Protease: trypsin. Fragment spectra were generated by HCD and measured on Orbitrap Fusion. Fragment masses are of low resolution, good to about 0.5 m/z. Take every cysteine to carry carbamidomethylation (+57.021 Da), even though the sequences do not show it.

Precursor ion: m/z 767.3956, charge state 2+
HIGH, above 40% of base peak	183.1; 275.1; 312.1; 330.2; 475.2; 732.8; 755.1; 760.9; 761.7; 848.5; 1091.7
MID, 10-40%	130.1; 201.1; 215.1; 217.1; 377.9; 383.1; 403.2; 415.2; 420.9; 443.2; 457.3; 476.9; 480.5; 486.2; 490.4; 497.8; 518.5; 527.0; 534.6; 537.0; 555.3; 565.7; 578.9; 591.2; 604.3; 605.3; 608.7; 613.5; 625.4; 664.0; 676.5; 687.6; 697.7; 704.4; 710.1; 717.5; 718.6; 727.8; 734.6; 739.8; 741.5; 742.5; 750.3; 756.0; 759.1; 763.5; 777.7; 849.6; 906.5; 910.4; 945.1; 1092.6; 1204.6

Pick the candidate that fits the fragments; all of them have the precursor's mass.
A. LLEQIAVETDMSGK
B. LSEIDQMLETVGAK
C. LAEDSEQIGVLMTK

B, sequence LSEIDQMLETVGAK.

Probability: 0.99
Peaks accounted for:
* 130.1 = y1-NH3
* 183.1 = b2-H2O
* 201.1 = b2
* 275.1 = y3
* 312.1 = b3-H2O
* 330.2 = b3
* 415.2 = a4
* 443.2 = b4
* 457.3 = y5-H2O
* 475.2 = y5
* 604.3 = y6
* 717.5 = y7
* 718.6 = y7 M+1
* 848.5 = y8
* 849.6 = y8 M+1
* 1091.7 = y10
* 1092.6 = y10 M+1
* 1204.6 = y11